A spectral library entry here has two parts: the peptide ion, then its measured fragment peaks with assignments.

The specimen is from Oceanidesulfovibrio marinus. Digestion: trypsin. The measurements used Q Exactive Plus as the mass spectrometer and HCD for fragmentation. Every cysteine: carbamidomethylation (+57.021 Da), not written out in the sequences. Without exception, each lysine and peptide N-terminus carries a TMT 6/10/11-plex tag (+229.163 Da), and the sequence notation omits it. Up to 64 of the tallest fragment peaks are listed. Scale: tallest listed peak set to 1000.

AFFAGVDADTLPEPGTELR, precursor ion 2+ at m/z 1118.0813
124.228 <132>
124.233 <56>
124.283 <157>
124.289 <86>
124.339 <85>
124.345 <48>
175.119 <294> [y1]
176.159 <44>
230.170 <422> [intact tag]
272.171 <35>
273.212 <199> [a1]
279.510 <39>
279.635 <43>
279.654 <27>
288.202 <394> [y2]
301.207 <612> [b1]
301.668 <38>
343.254 <32>
376.274 <29>
385.171 <41> [int EPGT]
417.244 <27> [y3]
420.281 <110> [a2]
448.275 <562> [b2]
498.256 <29> [int PGTEL]
567.349 <112> [a3]
585.380 <38>
595.343 <518> [b3]
612.335 <54>
638.386 <40> [a4]
655.341 <109> [y6-NH3]
666.381 <434> [b4]
672.367 <1000> [y6]
723.403 <240> [b5]
794.476 <72> [a6]
822.471 <271> [b6]
881.434 <46> [y8-NH3]
898.462 <551> [y8]
937.498 <538> [b7]
980.461 <27>
1008.536 <88> [b8]
1011.545 <89> [y9]
1096.064 <84>
1109.074 <218> [prec-H2O++]
1112.594 <551> [y10]
1123.561 <418> [b9]
1180.599 <27>
1206.602 <39> [b10-H2O]
1224.609 <152> [b10]
1227.619 <72> [y11]
1293.667 <36>
1298.658 <382> [y12]
1319.679 <74> [b11-H2O]
1337.695 <290> [b11]
1413.685 <170> [y13]
1512.753 <38> [y14]
1513.755 <43> [y14 isotope]
1563.789 <212> [b13]
1569.774 <221> [y15]
1640.809 <164> [y16]
1787.879 <99> [y17]
1934.954 <105> [y18]
2005.991 <45>
2077.020 <35>
2078.024 <95>
How sure: 99%

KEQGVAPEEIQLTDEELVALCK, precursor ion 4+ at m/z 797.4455
101.071 <81> [imm. Q]
102.055 <61> [imm. E]
110.072 <49>
120.081 <57>
136.076 <59>
197.128 <53> [int LT-H2O]
215.138 <51> [int LT]
217.082 <117> [int TD]
230.170 <234> [intact tag]
241.081 <51> [int EE-H2O]
242.149 <123> [int IQ]
243.134 <57> [int EI]
245.076 <147> [int DE]
248.181 <61>
259.092 <157> [int EE]
316.129 <60>
346.124 <115> [int TDE]
356.144 <62> [int PEE]
374.118 <144> [int DEE]
376.275 <605> [y1]
459.207 <68> [int LTDE]
473.328 <349>
475.166 <113> [int TDEE]
476.270 <70>
489.360 <54>
490.314 <56>
500.812 <77> [b5++]
513.964 <214>
536.302 <1000> [y2]
536.832 <134>
556.650 <104>
588.249 <76>
594.345 <225>
622.024 <103>
628.027 <206>
649.388 <731> [y3]
649.881 <83>
686.812 <59>
695.317 <77>
695.818 <83>
703.380 <52>
709.383 <58>
713.397 <53>
713.901 <882> [b9++]
720.427 <808> [y4]
735.846 <68>
736.348 <72>
736.954 <65>
746.396 <66>
770.443 <656> [b10++]
771.740 <107>
819.495 <327> [y5]
833.973 <53>
834.472 <905> [b11++]
885.559 <90>
891.014 <408> [b12++]
932.566 <56>
933.035 <53>
941.537 <161> [b13++]
999.051 <139> [b14++]
1063.572 <66> [b15++]
1071.654 <64> [b6]
1128.093 <228> [b16++]
1185.142 <73>
How sure: 99%

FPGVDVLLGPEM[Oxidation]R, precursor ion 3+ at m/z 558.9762
110.071 <29>
115.087 <22>
120.081 <319> [imm. F]
136.076 <20>
155.081 <25> [int PG]
159.092 <33>
169.133 <29>
171.113 <22> [int LG]
175.119 <84> [y1]
187.107 <37> [int VD-CO]
199.181 <64> [int LL-CO]
215.103 <53> [int VD]
220.401 <30>
227.102 <20> [int PE]
227.175 <22> [int LL]
230.170 <84> [intact tag]
242.629 <39> [y4-CH4SO++]
248.181 <25>
258.156 <116> [y2-CH4SO]
274.628 <135> [y4++]
284.124 <23> [int GPE]
301.664 <22>
303.139 <60> [y5++]
315.694 <45>
322.154 <86> [y2]
343.253 <22>
359.681 <66> [y6++]
369.176 <83> [int PGVD]
373.207 <148>
376.274 <47>
377.238 <223> [b1]
399.739 <22>
400.228 <52>
408.744 <18>
422.741 <80>
468.758 <19>
484.251 <200> [y4-CH4SO]
513.311 <41>
514.249 <28>
524.247 <26>
529.318 <37>
531.311 <148> [b3]
541.272 <587> [y5-CH4SO]
548.249 <198> [y4]
565.281 <31>
602.385 <23> [a4]
605.271 <606> [y5]
630.381 <104> [b4]
641.372 <20>
642.401 <37>
654.356 <325> [y6-CH4SO]
718.355 <228> [y6]
744.406 <26>
745.408 <1000> [b5]
767.439 <100> [y7-CH4SO]
806.424 <21>
809.371 <47>
828.467 <172>
831.438 <47> [y7]
844.476 <554> [b6]
920.466 <35>
922.453 <32>
929.568 <20> [a7]
957.560 <186> [b7]
How sure: 99%